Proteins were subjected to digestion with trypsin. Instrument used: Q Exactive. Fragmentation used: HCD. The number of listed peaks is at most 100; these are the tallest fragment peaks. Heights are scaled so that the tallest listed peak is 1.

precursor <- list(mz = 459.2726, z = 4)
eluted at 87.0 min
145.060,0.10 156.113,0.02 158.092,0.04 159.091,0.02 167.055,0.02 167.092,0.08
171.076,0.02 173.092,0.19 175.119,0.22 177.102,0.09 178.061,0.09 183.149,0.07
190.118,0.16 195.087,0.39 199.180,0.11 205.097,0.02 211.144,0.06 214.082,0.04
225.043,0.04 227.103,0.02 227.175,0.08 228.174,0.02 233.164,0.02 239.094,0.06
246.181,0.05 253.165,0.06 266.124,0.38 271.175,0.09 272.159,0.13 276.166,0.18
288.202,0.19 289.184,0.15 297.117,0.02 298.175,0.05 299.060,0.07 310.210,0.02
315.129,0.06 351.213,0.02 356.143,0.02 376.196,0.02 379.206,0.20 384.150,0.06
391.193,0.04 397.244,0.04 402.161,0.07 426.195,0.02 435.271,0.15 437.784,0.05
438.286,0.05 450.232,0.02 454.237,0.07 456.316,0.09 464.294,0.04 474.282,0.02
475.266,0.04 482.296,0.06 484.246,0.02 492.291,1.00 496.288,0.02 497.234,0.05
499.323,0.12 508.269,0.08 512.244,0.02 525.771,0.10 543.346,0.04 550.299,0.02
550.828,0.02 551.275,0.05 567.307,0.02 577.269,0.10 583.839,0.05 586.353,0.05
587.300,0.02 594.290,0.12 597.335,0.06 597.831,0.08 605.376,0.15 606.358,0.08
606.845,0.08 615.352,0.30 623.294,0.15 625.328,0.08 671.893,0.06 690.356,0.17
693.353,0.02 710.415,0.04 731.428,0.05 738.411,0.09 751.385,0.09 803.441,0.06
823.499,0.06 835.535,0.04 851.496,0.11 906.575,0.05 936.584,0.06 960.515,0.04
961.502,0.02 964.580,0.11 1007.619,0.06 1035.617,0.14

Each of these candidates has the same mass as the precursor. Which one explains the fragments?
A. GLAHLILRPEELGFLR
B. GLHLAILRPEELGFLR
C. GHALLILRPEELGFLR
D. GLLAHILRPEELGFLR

C, peptide GHALLILRPEELGFLR.

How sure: 0.99
Fragment matches:
- y(1)-NH3, 158.092
- a(2), 167.092
- y(1), 175.119
- int GF-CO, 177.102
- b(2), 195.087
- int LL-CO, 199.180
- int GF, 205.097
- int PE, 227.103
- int LL, 227.175
- b(3), 266.124
- y(2)-NH3, 271.175
- y(2), 288.202
- a(4), 351.213
- int PEE, 356.143
- b(4), 379.206
- y(3), 435.271
- b(8)²⁺, 437.784
- a(5), 464.294
- b(5)-H2O, 474.282
- y(4)-NH3, 475.266
- b(5), 492.291
- int LRPE, 496.288
- int RPEE, 512.244
- y(9)-NH3²⁺, 550.299
- b(10)²⁺, 550.828
- b(6), 605.376
- b(11)²⁺, 615.352
- b(12)²⁺, 671.893
- y(8), 960.515